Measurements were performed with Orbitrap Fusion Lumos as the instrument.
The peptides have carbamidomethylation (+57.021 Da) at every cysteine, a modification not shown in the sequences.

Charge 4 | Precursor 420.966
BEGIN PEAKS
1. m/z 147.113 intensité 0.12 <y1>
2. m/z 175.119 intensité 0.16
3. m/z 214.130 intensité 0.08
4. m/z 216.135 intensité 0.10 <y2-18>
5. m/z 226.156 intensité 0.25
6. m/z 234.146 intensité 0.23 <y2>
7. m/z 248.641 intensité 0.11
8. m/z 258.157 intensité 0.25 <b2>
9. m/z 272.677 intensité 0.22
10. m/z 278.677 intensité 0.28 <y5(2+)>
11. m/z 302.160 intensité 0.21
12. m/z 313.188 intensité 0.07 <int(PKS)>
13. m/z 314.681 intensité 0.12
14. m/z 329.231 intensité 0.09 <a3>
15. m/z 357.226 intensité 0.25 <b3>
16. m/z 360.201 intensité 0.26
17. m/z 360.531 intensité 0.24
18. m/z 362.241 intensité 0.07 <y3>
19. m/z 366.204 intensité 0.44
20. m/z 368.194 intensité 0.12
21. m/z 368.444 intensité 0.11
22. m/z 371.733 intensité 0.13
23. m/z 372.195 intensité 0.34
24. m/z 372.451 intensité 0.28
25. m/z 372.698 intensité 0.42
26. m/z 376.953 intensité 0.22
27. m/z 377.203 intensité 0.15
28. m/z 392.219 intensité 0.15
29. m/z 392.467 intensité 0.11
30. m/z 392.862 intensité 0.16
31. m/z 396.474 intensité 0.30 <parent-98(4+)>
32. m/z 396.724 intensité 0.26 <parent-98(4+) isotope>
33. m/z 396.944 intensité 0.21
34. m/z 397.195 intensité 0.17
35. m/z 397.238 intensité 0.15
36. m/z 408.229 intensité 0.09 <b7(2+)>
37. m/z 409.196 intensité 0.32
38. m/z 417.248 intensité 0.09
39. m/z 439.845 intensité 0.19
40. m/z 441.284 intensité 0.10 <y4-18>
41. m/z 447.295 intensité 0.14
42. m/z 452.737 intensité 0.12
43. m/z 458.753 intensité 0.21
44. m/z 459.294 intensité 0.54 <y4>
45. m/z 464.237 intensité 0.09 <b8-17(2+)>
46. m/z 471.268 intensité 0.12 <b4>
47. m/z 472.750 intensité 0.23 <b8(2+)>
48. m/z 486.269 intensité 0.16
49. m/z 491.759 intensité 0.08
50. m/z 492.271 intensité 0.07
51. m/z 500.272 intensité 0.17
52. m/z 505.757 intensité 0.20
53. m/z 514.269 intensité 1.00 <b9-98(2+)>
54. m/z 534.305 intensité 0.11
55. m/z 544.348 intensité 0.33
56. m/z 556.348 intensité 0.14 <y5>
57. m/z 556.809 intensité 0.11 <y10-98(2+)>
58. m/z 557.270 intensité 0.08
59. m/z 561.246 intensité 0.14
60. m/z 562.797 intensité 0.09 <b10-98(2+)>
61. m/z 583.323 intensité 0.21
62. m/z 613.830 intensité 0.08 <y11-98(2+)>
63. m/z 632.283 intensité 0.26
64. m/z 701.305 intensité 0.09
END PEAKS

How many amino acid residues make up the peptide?
The peptide is 14 residues long.

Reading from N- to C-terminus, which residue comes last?
It is lysine (K).

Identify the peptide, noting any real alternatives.
RTVNSTRET(+79.97)PPKSK (fairly confident); alternatively RTVNS(+79.97)TRETPPKSK (doubtful)